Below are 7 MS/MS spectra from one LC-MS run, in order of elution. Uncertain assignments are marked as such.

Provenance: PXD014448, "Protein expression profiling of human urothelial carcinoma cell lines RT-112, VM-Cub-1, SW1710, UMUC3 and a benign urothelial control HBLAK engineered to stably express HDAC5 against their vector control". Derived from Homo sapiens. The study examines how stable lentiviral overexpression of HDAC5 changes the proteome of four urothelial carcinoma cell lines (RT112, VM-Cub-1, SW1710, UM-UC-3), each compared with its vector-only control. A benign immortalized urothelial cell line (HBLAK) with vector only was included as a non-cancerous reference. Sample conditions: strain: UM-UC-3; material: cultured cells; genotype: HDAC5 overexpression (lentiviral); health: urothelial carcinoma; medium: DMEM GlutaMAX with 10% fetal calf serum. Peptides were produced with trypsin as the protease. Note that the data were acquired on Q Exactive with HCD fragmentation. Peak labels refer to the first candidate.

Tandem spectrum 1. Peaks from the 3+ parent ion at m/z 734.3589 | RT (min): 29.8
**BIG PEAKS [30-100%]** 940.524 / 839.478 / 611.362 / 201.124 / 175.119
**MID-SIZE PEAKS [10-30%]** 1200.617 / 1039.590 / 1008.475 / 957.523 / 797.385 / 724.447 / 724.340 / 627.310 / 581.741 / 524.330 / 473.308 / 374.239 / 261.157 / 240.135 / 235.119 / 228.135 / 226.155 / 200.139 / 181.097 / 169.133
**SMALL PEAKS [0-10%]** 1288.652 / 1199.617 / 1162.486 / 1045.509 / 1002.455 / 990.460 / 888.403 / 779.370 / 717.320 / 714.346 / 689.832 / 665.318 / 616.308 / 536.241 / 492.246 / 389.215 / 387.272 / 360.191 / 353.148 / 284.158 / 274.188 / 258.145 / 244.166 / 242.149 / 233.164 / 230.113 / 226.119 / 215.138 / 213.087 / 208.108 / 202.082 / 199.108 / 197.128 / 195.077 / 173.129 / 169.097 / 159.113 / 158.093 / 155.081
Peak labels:
| m/z | ion |
|---|---|
| 175.119 | y1 |
| 274.188 | y2 |
| 387.272 | y3 |
| 524.330 | y4 |
| 611.362 | y5 |
| 724.447 | y6 |
| 839.478 | y7 |
| 940.524 | y8 |
| 1039.590 | y9 |
| 1199.617 | y10 |
| 1008.475 | y19 2+ |
| 627.310 | b6 |
| 714.346 | b7 |
| 888.403 | b9 |
| 1002.455 | b10 |
| 1162.486 | b11 |
| 581.741 | b11 2+ |
| 158.093 | y1-NH3 |
| 779.370 | y14-NH3 2+ |
| 173.129 | internal-VT-CO |
| 181.097 | internal-PT-H2O |
| 199.108 | internal-PT |
| 201.124 | internal-VT |
| 202.082 | internal-SN |
Hits:
1. [Carbamidomethyl]-KPTDGASSSNC[Carbamidomethyl]VTDISHLVR (prob. 0.70)

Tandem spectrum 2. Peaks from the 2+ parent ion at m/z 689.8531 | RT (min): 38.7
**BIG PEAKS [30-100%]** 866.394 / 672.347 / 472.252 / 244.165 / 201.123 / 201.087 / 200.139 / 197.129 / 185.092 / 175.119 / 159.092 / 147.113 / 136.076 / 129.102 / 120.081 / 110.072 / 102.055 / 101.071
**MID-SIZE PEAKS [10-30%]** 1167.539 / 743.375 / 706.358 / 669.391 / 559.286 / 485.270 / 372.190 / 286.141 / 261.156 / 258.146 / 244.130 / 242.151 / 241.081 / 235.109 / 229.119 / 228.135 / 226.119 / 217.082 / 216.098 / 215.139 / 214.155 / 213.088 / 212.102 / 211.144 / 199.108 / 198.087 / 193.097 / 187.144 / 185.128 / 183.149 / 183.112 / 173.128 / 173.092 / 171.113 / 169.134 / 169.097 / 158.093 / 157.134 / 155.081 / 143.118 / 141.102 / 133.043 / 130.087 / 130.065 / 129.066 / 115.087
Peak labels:
| m/z | ion |
|---|---|
| 175.119 | y1 |
| 559.286 | y6 |
| 706.358 | y7 |
| 866.394 | y8 |
| 1167.539 | y11 |
| 211.144 | b2 |
| 672.347 | b6 |
| 158.093 | y1-NH3 |
| 183.149 | a2 |
| 101.071 | imm. Q |
| 120.081 | imm. F |
| 133.043 | imm. C(cam) |
Hits:
1. IPSTIC[Carbamidomethyl]FGQGAAR picked at isotope +1 (prob. 0.70)

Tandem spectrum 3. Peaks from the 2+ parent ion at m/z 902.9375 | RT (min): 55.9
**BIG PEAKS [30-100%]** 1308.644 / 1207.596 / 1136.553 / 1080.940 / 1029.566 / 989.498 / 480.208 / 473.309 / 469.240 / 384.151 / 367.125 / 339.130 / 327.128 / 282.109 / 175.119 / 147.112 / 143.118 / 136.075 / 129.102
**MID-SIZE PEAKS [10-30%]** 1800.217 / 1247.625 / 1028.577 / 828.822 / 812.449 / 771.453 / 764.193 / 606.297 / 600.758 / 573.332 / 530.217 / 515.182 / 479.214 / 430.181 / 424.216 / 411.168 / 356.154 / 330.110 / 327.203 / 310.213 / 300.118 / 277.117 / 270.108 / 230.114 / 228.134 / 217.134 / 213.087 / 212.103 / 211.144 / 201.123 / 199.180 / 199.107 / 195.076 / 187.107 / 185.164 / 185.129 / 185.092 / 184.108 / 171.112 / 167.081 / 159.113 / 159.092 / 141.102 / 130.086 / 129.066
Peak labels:
| m/z | ion |
|---|---|
| 147.112 | y1 |
| 573.332 | y5 |
| 989.498 | y9 |
| 1136.553 | y10 |
| 1207.596 | y11 |
| 1308.644 | y12 |
| 212.103 | b2 |
| 327.128 | b3 |
| 384.151 | b4 |
| 129.102 | y1-H2O |
| 130.086 | y1-NH3 |
| 184.108 | a2 |
| 356.154 | a4 |
| 270.108 | internal-PDG |
Hits:
1. [Carbamidomethyl]-GPDGLTAFEATDNQAIK (prob. 0.60)

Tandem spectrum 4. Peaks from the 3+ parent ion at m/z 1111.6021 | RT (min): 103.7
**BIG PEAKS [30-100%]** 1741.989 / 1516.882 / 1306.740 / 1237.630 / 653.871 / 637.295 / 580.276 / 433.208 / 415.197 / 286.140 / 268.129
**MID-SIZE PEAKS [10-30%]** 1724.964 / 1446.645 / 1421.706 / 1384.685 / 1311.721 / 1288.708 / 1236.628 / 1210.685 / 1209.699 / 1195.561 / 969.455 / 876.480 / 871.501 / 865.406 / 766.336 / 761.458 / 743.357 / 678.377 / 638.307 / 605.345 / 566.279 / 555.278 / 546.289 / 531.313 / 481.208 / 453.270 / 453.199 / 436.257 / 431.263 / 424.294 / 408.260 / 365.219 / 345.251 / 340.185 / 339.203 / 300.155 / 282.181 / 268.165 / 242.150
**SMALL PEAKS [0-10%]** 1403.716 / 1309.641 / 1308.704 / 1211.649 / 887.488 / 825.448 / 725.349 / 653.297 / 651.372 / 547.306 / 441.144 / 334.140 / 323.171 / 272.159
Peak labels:
| m/z | ion |
|---|---|
| 431.263 | y4 |
| 546.289 | y5 |
| 887.488 | y8 |
| 1209.699 | y11 |
| 605.345 | y11 2+ |
| 1306.740 | y12 |
| 653.871 | y12 2+ |
| 1516.882 | y14 |
| 1741.989 | y17 |
| 871.501 | y17 2+ |
| 1210.685 | y23 2+ |
| 268.165 | b3 |
| 1236.628 | b13 |
| 1288.708 | y12-H2O |
| 1724.964 | y17-NH3 |
| 268.129 | internal-TSP-H2O |
| 282.181 | internal-PLA |
| 286.140 | internal-TSP |
| 323.171 | internal-PGAP |
| 339.203 | internal-LPGA |
| 436.257 | internal-PGAPL |
| 453.199 | internal-PEPE |
| 453.270 | internal-PELL |
| 555.278 | internal-PLATGD |
Hits:
1. GIPLATGDTSPEPELLPGAPLPPPKEVIN[Deamidated]GNIK (prob. 0.90)
Precursor mass error: -2.1 ppm; Stretches of unproven order: G1-P3, L4-S10, P11-P13, E14-L16, P17-A19, P20-L21, P23-K25, E26-I28, G30-K33

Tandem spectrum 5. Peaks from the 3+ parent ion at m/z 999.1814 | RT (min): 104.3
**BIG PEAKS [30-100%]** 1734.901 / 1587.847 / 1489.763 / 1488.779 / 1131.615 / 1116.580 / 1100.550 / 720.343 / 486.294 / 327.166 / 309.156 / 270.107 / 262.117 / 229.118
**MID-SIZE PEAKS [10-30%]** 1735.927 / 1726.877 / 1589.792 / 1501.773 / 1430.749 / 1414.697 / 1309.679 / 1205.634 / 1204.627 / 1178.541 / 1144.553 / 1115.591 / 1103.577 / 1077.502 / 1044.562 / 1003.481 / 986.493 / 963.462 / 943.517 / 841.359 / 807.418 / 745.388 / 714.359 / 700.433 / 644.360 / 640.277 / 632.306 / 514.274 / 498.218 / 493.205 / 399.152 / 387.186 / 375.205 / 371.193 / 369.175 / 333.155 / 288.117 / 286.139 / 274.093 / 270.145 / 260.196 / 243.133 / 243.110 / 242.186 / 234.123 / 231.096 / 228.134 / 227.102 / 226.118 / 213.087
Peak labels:
| m/z | ion |
|---|---|
| 260.196 | y2 |
| 486.294 | y4 |
| 644.360 | y6 |
| 1205.634 | y10 |
| 1489.763 | y13 |
| 745.388 | y13 2+ |
| 1735.927 | y15 |
| 229.118 | b2 |
| 286.139 | b3 |
| 387.186 | b4 |
| 242.186 | y2-H2O |
| 369.175 | b4-H2O |
| 498.218 | b5-H2O |
| 270.107 | internal-EGT-H2O |
| 288.117 | internal-EGT |
| 333.155 | internal-AFN |
| 371.193 | internal-PTTA |
| 375.205 | internal-FNL |
| 632.306 | internal-PTTAFN |
Hits:
1. VEGTEPTTAFNLFVGNLNFNK[Carboxymethyl]SAPELK (prob. 0.35)

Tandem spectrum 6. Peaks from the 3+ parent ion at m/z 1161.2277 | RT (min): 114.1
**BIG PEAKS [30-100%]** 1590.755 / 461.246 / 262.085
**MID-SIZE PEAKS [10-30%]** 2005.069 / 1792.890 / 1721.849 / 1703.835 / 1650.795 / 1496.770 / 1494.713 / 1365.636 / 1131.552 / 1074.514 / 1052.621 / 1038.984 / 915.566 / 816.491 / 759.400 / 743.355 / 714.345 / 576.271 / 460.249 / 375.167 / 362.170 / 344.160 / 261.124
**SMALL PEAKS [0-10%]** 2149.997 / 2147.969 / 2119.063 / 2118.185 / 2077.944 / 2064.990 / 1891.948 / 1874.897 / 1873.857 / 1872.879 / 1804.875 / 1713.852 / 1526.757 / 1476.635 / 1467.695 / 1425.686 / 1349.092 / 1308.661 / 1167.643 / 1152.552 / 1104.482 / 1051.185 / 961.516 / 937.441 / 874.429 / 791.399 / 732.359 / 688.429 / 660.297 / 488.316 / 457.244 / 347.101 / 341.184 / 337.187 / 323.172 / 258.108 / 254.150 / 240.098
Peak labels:
| m/z | ion |
|---|---|
| 488.316 | y4 |
| 688.429 | y6 |
| 816.491 | y7 |
| 915.566 | y8 |
| 1052.621 | y9 |
| 1167.643 | y10 |
| 1526.757 | y13 |
| 1872.879 | y16 |
| 1038.984 | y18 2+ |
| 2147.969 | y19 |
| 1074.514 | y19 2+ |
Hits:
1. ESIPGVSLSSDFIAGFC[Carbamidomethyl]GETEEDHVQTVSLLR picked at isotope +2 (prob. 0.90)
Stretches of unproven order: E1-I13, G15-F16, C17-E19, T20-E22, T27-V28, S29-R32

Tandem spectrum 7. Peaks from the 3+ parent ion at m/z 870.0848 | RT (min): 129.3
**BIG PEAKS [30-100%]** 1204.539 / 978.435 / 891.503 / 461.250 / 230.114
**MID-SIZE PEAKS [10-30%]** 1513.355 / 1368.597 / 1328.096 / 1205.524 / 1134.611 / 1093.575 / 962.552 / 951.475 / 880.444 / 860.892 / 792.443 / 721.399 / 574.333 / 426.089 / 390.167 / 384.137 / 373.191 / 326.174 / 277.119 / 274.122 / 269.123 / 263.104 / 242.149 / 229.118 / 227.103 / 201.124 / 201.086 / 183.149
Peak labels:
| m/z | ion |
|---|---|
| 461.250 | y4 |
| 574.333 | y5 |
| 721.399 | y6 |
| 792.443 | y7 |
| 891.503 | y8 |
| 962.552 | y9 |
| 1093.575 | y10 |
| 978.435 | b7 |
| 1204.539 | b9 |
| 201.124 | internal-LS |
| 227.103 | internal-PE |
| 242.149 | internal-AVA |
| 373.191 | internal-MAVA |
| 390.167 | internal-PEY |
Hits:
1. RDDYLEWPEYFMAVAFLSAQR picked at isotope +1 (prob. 0.90)
Stretches of unproven order: R1-W7, P8-E9, Y10-F11, S18-R21